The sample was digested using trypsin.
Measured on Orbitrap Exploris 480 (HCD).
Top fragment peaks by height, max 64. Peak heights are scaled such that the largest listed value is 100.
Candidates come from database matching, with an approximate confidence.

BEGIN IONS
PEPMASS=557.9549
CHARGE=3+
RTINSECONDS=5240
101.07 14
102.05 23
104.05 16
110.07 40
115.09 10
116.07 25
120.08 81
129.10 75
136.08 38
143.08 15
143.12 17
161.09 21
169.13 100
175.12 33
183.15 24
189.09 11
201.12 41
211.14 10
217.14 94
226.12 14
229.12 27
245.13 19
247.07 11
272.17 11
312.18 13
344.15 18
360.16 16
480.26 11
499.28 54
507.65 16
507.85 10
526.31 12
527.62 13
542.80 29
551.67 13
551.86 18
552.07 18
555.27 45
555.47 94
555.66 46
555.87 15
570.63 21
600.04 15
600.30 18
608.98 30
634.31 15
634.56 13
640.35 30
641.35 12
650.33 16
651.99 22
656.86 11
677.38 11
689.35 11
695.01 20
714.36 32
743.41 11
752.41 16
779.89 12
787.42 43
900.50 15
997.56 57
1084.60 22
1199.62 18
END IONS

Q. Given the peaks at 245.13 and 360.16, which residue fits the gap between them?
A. That is a gap of 115.03, so it matches aspartate (D) (residue mass 115.03).

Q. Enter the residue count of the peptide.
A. 14 residues.

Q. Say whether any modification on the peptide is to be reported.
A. Modifications to report: none.

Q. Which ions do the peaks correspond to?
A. 175.12 (y1); 312.18 (y2); 526.31 (y4); 640.35 (y5); 787.42 (y6); 900.50 (y7); 997.56 (y8); 499.28 (y8(2+)); 1084.60 (y9); 542.80 (y9(2+)); 1199.62 (y10); 600.30 (y10(2+)); 656.86 (y11(2+)); 714.36 (y12(2+)); 779.89 (y13(2+)); 245.13 (b2); 360.16 (b3); 217.14 (a2); 344.15 (int(DLD)); 104.05 (imm(M)); 110.07 (imm(H)); 120.08 (imm(F))

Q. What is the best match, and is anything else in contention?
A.
1. LMDLDSPLFNTLHR (99%)

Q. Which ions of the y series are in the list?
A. y1, y2, y4, y5, y6, y7, y8, y9, y10, y11, y12 and y13.

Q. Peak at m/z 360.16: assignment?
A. The peak at m/z 360.16 is b3: the first 3 residues (LMD), charge 1+.